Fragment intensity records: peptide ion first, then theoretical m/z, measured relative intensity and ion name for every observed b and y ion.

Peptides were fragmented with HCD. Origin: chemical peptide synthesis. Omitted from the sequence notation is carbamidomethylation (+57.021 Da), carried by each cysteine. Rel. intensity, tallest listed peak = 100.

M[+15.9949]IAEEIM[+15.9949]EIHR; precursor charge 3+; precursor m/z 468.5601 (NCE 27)
572.277 (rel. 100.00) <y9^2+>
554.305 (rel. 46.63) <y4>
175.119 (rel. 37.79) <y1>
536.758 (rel. 29.13) <y8^2+>
312.178 (rel. 28.32) <y2>
701.340 (rel. 27.54) <y5>
351.174 (rel. 21.97) <y5^2+>
407.716 (rel. 20.34) <y6^2+>
261.127 (rel. 20.07) <b2>
425.262 (rel. 17.93) <y3>
590.249 (rel. 14.36) <b5>
703.333 (rel. 13.34) <b6>
472.237 (rel. 11.99) <y7^2+>
628.819 (rel. 10.78) <y10^2+>
332.164 (rel. 9.63) <b3>
943.467 (rel. 7.71) <y7>
814.424 (rel. 7.67) <y6>
461.206 (rel. 4.68) <b4>
277.656 (rel. 4.29) <y4^2+>
156.593 (rel. 3.83) <y2^2+>
213.135 (rel. 3.13) <y3^2+>

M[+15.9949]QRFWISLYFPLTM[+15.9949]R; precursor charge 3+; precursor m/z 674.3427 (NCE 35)
633.339 (rel. 100.00) <y5>
317.173 (rel. 43.65) <y5^2+>
1078.550 (rel. 37.65) <b8>
175.119 (rel. 33.79) <y1>
780.407 (rel. 31.10) <y6>
765.350 (rel. 21.35) <b5>
483.237 (rel. 21.03) <b7^2+>
965.466 (rel. 19.87) <b7>
943.471 (rel. 17.16) <y7>
383.179 (rel. 16.31) <b5^2+>
536.286 (rel. 14.31) <y4>
1241.614 (rel. 13.76) <b9>
878.434 (rel. 13.32) <b6>
390.707 (rel. 11.13) <y6^2+>
423.202 (rel. 11.05) <y3>
439.721 (rel. 8.03) <b6^2+>
850.437 (rel. 7.00) <b13^2+>
579.271 (rel. 5.38) <b4>
1388.682 (rel. 4.66) <b10>
1143.587 (rel. 4.46) <y9>
539.779 (rel. 4.35) <b8^2+>
1056.555 (rel. 3.39) <y8>
937.493 (rel. 2.93) <y14^2+>
432.202 (rel. 2.67) <b3>

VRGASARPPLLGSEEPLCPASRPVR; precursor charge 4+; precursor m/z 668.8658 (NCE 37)
760.913 (rel. 100.00) <b15^2+>
576.819 (rel. 48.66) <y10^2+>
696.391 (rel. 36.96) <b14^2+>
175.119 (rel. 32.28) <y1>
806.429 (rel. 30.32) <y23^3+>
865.981 (rel. 23.46) <b17^2+>
777.888 (rel. 22.24) <y14^2+>
834.430 (rel. 21.97) <y15^2+>
349.706 (rel. 18.70) <b7^2+>
782.463 (rel. 17.04) <y7>
391.735 (rel. 13.13) <y7^2+>
371.240 (rel. 12.84) <y3>
659.019 (rel. 11.72) <y18^3+>
988.025 (rel. 10.49) <y18^2+>
641.340 (rel. 8.56) <y11^2+>
471.751 (rel. 8.39) <y8^2+>
631.870 (rel. 7.35) <b13^2+>
542.305 (rel. 7.24) <b6>
559.843 (rel. 6.98) <b11^2+>
939.499 (rel. 6.80) <y17^2+>
749.378 (rel. 5.38) <y13^2+>
942.494 (rel. 4.68) <y8>
890.972 (rel. 4.66) <y16^2+>
945.996 (rel. 4.28) <b18^2+>
698.406 (rel. 4.19) <b7>
256.177 (rel. 4.17) <b2>
503.301 (rel. 4.02) <b10^2+>
471.267 (rel. 3.49) <b5>
588.354 (rel. 3.44) <b12^2+>

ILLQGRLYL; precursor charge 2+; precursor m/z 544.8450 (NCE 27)
862.515 (rel. 100.00) <y7>
227.175 (rel. 67.38) <b2>
749.430 (rel. 52.34) <y6>
621.372 (rel. 37.23) <y5>
431.761 (rel. 27.20) <y7^2+>
975.599 (rel. 18.26) <y8>
794.525 (rel. 10.25) <b7>
340.259 (rel. 8.14) <b3>
295.165 (rel. 6.64) <y2>
957.588 (rel. 5.45) <b8>
132.102 (rel. 4.90) <y1>
681.441 (rel. 4.02) <b6>
488.303 (rel. 3.93) <y8^2+>
479.298 (rel. 3.63) <b8^2+>
375.219 (rel. 3.38) <y6^2+>
397.766 (rel. 3.00) <b7^2+>
468.318 (rel. 2.12) <b4>
564.350 (rel. 1.53) <y4>
341.224 (rel. 1.42) <b6^2+>
408.249 (rel. 0.45) <y3>

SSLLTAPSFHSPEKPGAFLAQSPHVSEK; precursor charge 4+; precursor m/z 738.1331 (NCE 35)
696.367 (rel. 100.00) <y6>
363.187 (rel. 94.34) <y3>
982.495 (rel. 85.40) <y9>
734.383 (rel. 83.01) <y14^2+>
793.069 (rel. 80.71) <y22^3+>
288.155 (rel. 79.25) <b3>
911.458 (rel. 78.52) <y8>
911.478 (rel. 78.52) <y17^2+>
175.071 (rel. 58.35) <b2>
783.400 (rel. 58.20) <y7>
462.256 (rel. 48.10) <y4>
147.113 (rel. 33.40) <y1>
850.431 (rel. 33.35) <y24^3+>
1023.524 (rel. 31.74) <y19^2+>
954.994 (rel. 30.93) <y18^2+>
1467.759 (rel. 30.76) <y14>
1095.579 (rel. 29.30) <y10>
798.431 (rel. 28.86) <y15^2+>
816.748 (rel. 26.98) <y23^3+>
599.315 (rel. 26.34) <y5>
784.406 (rel. 26.12) <b23^3+>
1189.100 (rel. 20.07) <y22^2+>
1242.648 (rel. 18.57) <y11>
888.126 (rel. 17.32) <y25^3+>
401.239 (rel. 16.30) <b4>
657.346 (rel. 12.85) <y12^2+>
456.233 (rel. 10.44) <y8^2+>
521.272 (rel. 9.03) <b10^2+>
682.685 (rel. 8.87) <y19^3+>
502.287 (rel. 8.45) <b5>
491.751 (rel. 8.37) <y9^2+>
392.203 (rel. 8.07) <y7^2+>
621.828 (rel. 7.34) <y11^2+>
489.925 (rel. 7.07) <y14^3+>

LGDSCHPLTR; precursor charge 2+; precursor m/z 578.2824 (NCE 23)
486.303 (rel. 100.00) <y4>
670.261 (rel. 62.94) <b6>
521.740 (rel. 56.98) <y9^2+>
435.716 (rel. 49.41) <y7^2+>
493.230 (rel. 45.63) <y8^2+>
623.362 (rel. 38.09) <y5>
880.398 (rel. 15.44) <b8>
783.393 (rel. 13.93) <y6>
175.119 (rel. 12.79) <y1>
533.202 (rel. 9.64) <b5>
276.167 (rel. 9.12) <y2>
870.425 (rel. 8.13) <y7>
981.446 (rel. 7.65) <b9>
286.140 (rel. 7.34) <b3>
1042.474 (rel. 6.30) <y9>
373.172 (rel. 6.13) <b4>
389.251 (rel. 5.44) <y3>
985.452 (rel. 4.44) <y8>
392.200 (rel. 4.00) <y6^2+>
171.113 (rel. 3.78) <b2>
312.185 (rel. 2.52) <y5^2+>

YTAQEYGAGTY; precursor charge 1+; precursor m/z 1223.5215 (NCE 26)
631.272 (rel. 100.00) <y6>
593.257 (rel. 85.74) <b5>
756.320 (rel. 62.06) <b6>
884.378 (rel. 59.33) <b8>
464.214 (rel. 37.77) <b4>
941.400 (rel. 33.89) <b9>
760.315 (rel. 31.37) <y7>
1042.448 (rel. 29.91) <b10>
813.341 (rel. 29.59) <b7>
265.118 (rel. 16.71) <b2>
468.209 (rel. 15.21) <y5>
888.373 (rel. 14.48) <y8>
959.411 (rel. 10.37) <y9>
340.150 (rel. 6.91) <y3>
283.129 (rel. 4.95) <y2>
411.187 (rel. 4.62) <y4>
336.155 (rel. 4.27) <b3>
182.081 (rel. 2.87) <y1>
1060.458 (rel. 1.39) <y10>

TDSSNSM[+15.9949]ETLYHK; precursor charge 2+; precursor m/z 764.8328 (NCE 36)
217.082 (rel. 100.00) <b2>
284.172 (rel. 92.29) <y2>
447.235 (rel. 49.71) <y3>
790.409 (rel. 28.44) <y6>
304.114 (rel. 25.07) <b3>
661.367 (rel. 24.82) <y5>
147.113 (rel. 20.01) <y1>
1024.477 (rel. 19.54) <y8>
560.319 (rel. 17.72) <y4>

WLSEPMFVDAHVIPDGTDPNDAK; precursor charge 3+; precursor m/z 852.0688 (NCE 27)
1128.018 (rel. 100.00) <y21^2+>
1019.981 (rel. 96.63) <y19^2+>
1029.448 (rel. 92.92) <y10>
544.273 (rel. 90.58) <y5>
300.171 (rel. 78.96) <b2>
1142.532 (rel. 26.39) <y11>
817.369 (rel. 22.61) <y8>
387.203 (rel. 20.36) <b3>
1241.601 (rel. 19.25) <y12>
218.150 (rel. 16.43) <y2>
516.245 (rel. 14.31) <b4>
905.934 (rel. 11.67) <y17^2+>
515.228 (rel. 11.49) <y10^2+>
1084.502 (rel. 11.44) <y20^2+>
657.303 (rel. 11.05) <b11^2+>
1184.560 (rel. 10.12) <y22^2+>
147.113 (rel. 9.06) <y1>
621.304 (rel. 8.15) <y12^2+>
1378.660 (rel. 6.50) <y13>
706.837 (rel. 6.21) <b12^2+>
1449.697 (rel. 5.98) <y14>
725.352 (rel. 5.70) <y14^2+>
832.400 (rel. 5.52) <y16^2+>